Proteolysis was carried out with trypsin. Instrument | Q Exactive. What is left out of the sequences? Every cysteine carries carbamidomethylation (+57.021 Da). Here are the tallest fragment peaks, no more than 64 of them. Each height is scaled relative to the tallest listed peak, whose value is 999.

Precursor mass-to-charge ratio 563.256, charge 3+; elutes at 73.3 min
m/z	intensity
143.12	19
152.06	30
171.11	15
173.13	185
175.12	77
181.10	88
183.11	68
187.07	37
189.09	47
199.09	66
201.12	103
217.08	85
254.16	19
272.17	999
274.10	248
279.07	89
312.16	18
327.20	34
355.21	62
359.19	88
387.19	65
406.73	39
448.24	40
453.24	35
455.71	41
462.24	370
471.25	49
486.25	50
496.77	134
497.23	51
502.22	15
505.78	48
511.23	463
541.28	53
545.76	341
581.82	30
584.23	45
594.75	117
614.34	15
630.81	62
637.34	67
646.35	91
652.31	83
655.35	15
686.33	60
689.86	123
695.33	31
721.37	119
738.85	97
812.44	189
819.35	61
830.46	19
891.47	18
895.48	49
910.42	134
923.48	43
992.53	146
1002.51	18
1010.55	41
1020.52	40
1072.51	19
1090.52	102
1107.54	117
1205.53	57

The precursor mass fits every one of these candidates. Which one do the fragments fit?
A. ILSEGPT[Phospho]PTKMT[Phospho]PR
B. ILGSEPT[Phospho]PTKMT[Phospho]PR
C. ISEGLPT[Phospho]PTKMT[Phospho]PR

C, peptide ISEGLPT[Phospho]PTKMT[Phospho]PR.

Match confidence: near certain
Marked peaks:
175.12 → y1
272.17 → y2
584.23 → y4
910.42 → y7
455.71 → y7^2
594.75 → y9^2
201.12 → b2
387.19 → b4
254.16 → y2-H2O
355.21 → y3-H3PO4
486.25 → y4-H3PO4
614.34 → y5-H3PO4
812.44 → y7-H3PO4
406.73 → y7-H3PO4^2
497.23 → y8-H3PO4^2
1090.52 → y9-H3PO4
545.76 → y9-H3PO4^2
630.81 → y11-H3PO4^2
695.33 → y12-H3PO4^2
738.85 → y13-H3PO4^2
183.11 → b2-H2O
312.16 → b3-H2O
173.13 → a2
359.19 → a4
143.12 → int. GL-CO
171.11 → int. GL
187.07 → int. EG
189.09 → int. SE-CO
217.08 → int. SE
274.10 → int. SEG
279.07 → int. PT[Phospho]
327.20 → int. PTK